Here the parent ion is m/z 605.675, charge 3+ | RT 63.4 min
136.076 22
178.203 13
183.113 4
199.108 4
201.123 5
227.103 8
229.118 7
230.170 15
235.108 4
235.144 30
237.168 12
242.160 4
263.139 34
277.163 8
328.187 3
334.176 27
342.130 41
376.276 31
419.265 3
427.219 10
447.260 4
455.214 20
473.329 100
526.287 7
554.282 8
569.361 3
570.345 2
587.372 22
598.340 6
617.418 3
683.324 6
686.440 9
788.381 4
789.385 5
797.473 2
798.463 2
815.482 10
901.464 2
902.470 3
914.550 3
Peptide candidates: {"VYALPEDLVEVNPK(tmt)": "secure, 99%"}
Modifications: a TMT 6/10/11-plex tag on K14 | Calculated mass: 1814.0029 Da | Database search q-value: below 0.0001 | Observed mass: 1814.003 Da | Residues whose order the peaks leave open: V1-Y2, P5-D7
Fragment annotation: 376.276: y1, 473.329: y2, 237.168: y2^2, 587.372: y3, 686.440: y4, 815.482: y5, 914.550: y6, 263.139: b2, 334.176: b3, 447.260: b4, 788.381: b7, 901.464: b8, 569.361: y3-18, 570.345: y3-17, 797.473: y5-18, 798.463: y5-17, 235.144: a2, 419.265: a4, 199.108: PE-28 internal, 201.123: DL-28 internal, 227.103: PE internal, 229.118: DL internal, 235.108: YA internal, 328.187: DLV internal, 342.130: PED internal, 455.214: LPED internal, 554.282: PEDLV internal, 683.324: PEDLVE internal, 136.076: imm Y, 230.170: tag ion

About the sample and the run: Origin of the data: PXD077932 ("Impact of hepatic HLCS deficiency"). The sample is from Mus musculus. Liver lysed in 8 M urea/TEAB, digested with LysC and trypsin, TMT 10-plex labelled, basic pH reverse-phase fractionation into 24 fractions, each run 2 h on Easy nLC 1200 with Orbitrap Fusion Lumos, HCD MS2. The protein sample was treated with trypsin for digestion. Acquisition details: instrument Orbitrap Fusion Lumos, fragmentation HCD.